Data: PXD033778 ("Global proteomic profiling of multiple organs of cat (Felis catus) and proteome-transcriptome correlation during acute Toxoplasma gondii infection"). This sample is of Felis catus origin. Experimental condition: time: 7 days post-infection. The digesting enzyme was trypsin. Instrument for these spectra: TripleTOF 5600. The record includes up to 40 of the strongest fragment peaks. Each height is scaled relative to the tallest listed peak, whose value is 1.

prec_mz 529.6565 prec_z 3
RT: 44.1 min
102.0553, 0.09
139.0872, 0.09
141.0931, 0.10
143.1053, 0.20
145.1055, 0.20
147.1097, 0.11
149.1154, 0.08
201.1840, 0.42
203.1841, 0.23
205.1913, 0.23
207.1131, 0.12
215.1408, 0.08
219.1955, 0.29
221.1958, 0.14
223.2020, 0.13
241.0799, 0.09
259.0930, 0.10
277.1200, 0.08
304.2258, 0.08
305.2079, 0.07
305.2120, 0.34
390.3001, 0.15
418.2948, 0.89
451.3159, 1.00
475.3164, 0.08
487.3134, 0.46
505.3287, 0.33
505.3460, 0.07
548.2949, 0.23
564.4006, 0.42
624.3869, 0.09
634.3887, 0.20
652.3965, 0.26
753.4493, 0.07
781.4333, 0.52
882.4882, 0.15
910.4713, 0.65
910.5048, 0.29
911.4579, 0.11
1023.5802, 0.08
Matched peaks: 451.3159 -> y1; 564.4006 -> y2; 418.2948 -> b1; 505.3287 -> b2; 652.3965 -> b3; 781.4333 -> b4; 910.4713 -> b5; 1023.5802 -> b6; 487.3134 -> b2-H2O; 634.3887 -> b3-H2O; 390.3001 -> a1; 882.4882 -> a5; 241.0799 -> internal EE-H2O; 259.0930 -> internal EE; 102.0553 -> E immonium; 305.2120 -> whole tag
Best match: (itraq8)-ISFEELLK(itraq8) - 99%
Theoretical neutral mass: 1585.9541 Da | Matched intensity: 61% | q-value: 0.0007 | Precursor neutral mass: 1585.948 Da